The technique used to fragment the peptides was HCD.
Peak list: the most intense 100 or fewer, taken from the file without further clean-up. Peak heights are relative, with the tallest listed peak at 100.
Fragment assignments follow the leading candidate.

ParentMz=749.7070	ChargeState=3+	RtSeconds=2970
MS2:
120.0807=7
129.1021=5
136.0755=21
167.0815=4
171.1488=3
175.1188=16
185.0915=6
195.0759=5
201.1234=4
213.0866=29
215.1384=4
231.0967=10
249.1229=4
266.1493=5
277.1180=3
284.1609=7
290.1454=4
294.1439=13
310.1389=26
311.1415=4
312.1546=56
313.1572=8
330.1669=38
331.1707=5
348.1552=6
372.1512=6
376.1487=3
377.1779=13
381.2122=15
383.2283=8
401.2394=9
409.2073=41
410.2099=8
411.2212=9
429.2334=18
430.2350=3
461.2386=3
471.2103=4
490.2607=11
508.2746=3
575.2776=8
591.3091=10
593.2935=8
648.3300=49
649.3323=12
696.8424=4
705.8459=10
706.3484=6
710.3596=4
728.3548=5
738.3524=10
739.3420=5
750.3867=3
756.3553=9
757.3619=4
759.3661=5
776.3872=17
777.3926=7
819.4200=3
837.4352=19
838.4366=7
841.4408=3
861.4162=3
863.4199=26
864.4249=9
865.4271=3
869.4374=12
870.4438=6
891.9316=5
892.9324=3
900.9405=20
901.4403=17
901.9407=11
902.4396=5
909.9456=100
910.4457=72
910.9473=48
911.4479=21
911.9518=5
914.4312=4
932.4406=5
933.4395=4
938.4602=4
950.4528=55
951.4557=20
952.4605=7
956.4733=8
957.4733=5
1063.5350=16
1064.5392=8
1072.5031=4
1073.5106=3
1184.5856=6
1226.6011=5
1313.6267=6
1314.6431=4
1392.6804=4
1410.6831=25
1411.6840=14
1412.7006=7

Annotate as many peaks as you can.
- 175.1188: y1 +R
- 290.1454: y2 +D
- 377.1779: y3 +S
- 490.2607: y4 +L
- 591.3091: y5 +T
- 648.3300: y6 +G
- 776.3872: y7 +Q
- 863.4199: y8 +S
- 950.4528: y9 +S
- 1063.5350: y10 +L
- 1226.6011: y11 +Y
- 1313.6267: y12 +S
- 1410.6831: y13 +P
- 705.8459: y13 2+
- 861.4162: y16 2+ +PDV
- 909.9456: y17 2+ +P
- 231.0967: b2 +ET
- 330.1669: b3 +V
- 429.2334: b4 +V
- 837.4352: b8
- 1184.5856: b11 +PSY
- 759.3661: y7-NH3
- 932.4406: y9-H2O
- 1392.6804: y13-H2O
- 696.8424: y13-H2O 2+
- 900.9405: y17-H2O 2+
- 213.0866: b2-H2O
- 312.1546: b3-H2O
- 411.2212: b4-H2O
- 508.2746: b5-H2O
- 819.4200: b8-H2O
- 401.2394: a4
- 167.0815: int PS-H2O
- 185.0915: int PS
- 201.1234: int TV
- 215.1384: int TL
- 266.1493: int VPS-H2O
- 284.1609: int VPS
- 310.1389: int PPD
- 348.1552: int PSY
- 409.2073: int VPPD
- 461.2386: int PSYL
- 593.2935: int PPDVPS
- 136.0755: imm(Y)
- 311.1415: int PPD isotope
- 313.1572: b3-H2O isotope
- 331.1707: b3 isotope
- 410.2099: int VPPD isotope
- 430.2350: b4 isotope
- 649.3323: y6 isotope
- 706.3484: y13 2+ isotope
- 777.3926: y7 isotope
- 838.4366: b8 isotope
- 864.4249: y8 isotope
- 865.4271: y8 2nd isotope
- 901.4403: y17-H2O 2+ isotope
- 901.9407: y17-H2O 2+ 2nd isotope
- 902.4396: y17-H2O 2+ 3rd isotope
- 910.4457: y17 2+ isotope
- 910.9473: y17 2+ 2nd isotope
- 911.4479: y17 2+ 3rd isotope
- 933.4395: y9-H2O isotope
- 951.4557: y9 isotope
- 952.4605: y9 2nd isotope
- 1064.5392: y10 isotope
- 1411.6840: y13 isotope

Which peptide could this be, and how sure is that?
ETVVPPDVPSYLSSQGTLSDR - 99%

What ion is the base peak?
mz=909.9456; ion=y17 2+; description=the last 17 residues (PPDVPSYLSSQGTLSDR), charge 2+